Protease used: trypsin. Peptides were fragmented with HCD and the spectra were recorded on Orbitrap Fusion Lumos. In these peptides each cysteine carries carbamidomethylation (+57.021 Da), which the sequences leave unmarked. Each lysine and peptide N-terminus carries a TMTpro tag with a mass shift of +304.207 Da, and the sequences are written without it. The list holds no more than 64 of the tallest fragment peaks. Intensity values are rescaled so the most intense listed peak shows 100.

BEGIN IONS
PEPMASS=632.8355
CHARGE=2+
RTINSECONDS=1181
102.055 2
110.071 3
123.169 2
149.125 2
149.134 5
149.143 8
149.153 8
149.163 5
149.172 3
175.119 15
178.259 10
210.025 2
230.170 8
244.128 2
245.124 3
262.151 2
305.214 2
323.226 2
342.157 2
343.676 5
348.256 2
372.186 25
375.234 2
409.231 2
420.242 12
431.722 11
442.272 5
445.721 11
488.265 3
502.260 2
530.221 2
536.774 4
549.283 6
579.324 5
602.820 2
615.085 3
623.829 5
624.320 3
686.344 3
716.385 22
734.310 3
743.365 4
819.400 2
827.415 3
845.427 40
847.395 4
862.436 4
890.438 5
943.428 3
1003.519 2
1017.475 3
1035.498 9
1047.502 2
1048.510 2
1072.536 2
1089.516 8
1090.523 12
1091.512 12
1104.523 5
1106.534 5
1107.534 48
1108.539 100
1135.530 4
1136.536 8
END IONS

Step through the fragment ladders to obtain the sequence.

For the precursor at m/z 632.8355 in charge state 2+, the neutral mass is 1263.656 Da.

The y ions, taken from the C-terminus, build up from water plus a proton (19.018):
y1 175.119: +156.101 = R
y2 262.151: +87.032 = S
y3 375.234: +113.083 = L/I
y5 579.324: +204.090 = tentatively F + G, order unknown
y6 716.385: +137.061 = H
y7 845.427: +129.042 = E
Beyond the last y ion, up to the whole peptide (MH+): 419.24 = D with the terminal +304.21

With a proton (1.007) as the starting point, the b ladder from the N-terminus reads:
b1 420.242: +419.235 = D with the terminal +304.21
b2 549.283: +129.041 = E
b3 686.344: +137.061 = H
b4 743.365: +57.021 = G
b5 890.438: +147.073 = F
b6 1003.519: +113.081 = L/I
Spacing between the final b ion and MH+ minus water: 243.13 = tentatively R + S, order unknown

The peptide assignment is DEHGFISR, for which the calculated mass is 1263.653 Da. The masses do not tell L from I, so that choice is not read from the ladders.

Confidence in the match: secure
Interpreted peaks: 102.055 -> immonium E; 110.071 -> immonium H; 175.119 -> y1; 245.124 -> y2-NH3; 262.151 -> y2; 305.214 -> cleaved tag; 342.157 -> internal HGF; 372.186 -> b4++; 375.234 -> y3; 420.242 -> b1; 445.721 -> b5++; 502.260 -> b6++; 536.774 -> b7-H2O++; 549.283 -> b2; 579.324 -> y5; 623.829 -> precursor-H2O++; 624.320 -> precursor-NH3++; 686.344 -> b3; 716.385 -> y6; 743.365 -> b4; 827.415 -> y7-H2O; 845.427 -> y7; 862.436 -> a5; 890.438 -> b5; 1003.519 -> b6; 1072.536 -> b7-H2O